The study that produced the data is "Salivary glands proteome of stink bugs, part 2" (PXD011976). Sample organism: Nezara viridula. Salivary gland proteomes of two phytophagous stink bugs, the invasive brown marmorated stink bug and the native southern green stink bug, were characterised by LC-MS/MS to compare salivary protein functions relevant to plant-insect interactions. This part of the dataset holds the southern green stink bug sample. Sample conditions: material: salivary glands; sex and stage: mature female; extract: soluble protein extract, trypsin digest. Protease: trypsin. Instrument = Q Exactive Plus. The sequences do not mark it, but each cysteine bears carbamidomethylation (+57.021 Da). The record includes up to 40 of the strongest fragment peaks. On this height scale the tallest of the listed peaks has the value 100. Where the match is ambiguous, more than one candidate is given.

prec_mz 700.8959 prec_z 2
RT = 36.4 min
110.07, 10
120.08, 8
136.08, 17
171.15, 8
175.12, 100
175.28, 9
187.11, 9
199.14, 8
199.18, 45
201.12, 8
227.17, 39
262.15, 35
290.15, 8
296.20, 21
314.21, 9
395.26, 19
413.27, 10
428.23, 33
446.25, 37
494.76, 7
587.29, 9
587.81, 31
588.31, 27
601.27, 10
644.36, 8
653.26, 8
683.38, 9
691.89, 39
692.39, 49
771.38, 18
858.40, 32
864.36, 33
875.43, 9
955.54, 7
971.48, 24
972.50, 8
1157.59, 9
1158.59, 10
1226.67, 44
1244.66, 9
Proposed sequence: LLSVLSGLGDRDR
How sure: 99%
Chemical formula: C59H105N19O20
Monoisotopic mass: 1399.7783 Da
Share of listed intensity explained: 76%
Bonds covered: 8 of 12
Source protein: GH26 domain-containing protein (NEZAVI_LOCUS687, A0A9P0E6F0)
Organism: Nezara viridula
Identified fragments: y1 +R at 175.12, y2 +D at 290.15, y3 +R at 446.25, y8 at 875.43, y9²⁺ +L at 494.76, y11²⁺ +SV at 587.81, y12²⁺ +L at 644.36, b2 +LL at 227.17, b3 +S at 314.21, b4 +V at 413.27, b10 at 955.54, b12 +RD at 1226.67, y3-H2O at 428.23, y5-NH3 at 601.27, y7-NH3 at 771.38, y8-NH3 at 858.40, y9-NH3 at 971.48, y11-NH3 at 1157.59, b3-H2O at 296.20, b4-H2O at 395.26, a2 at 199.18, prec-H2O²⁺ at 691.89, prec-NH3²⁺ at 692.39, int(SV) at 187.11, int(LS) at 201.12, y11-NH3+i at 1158.59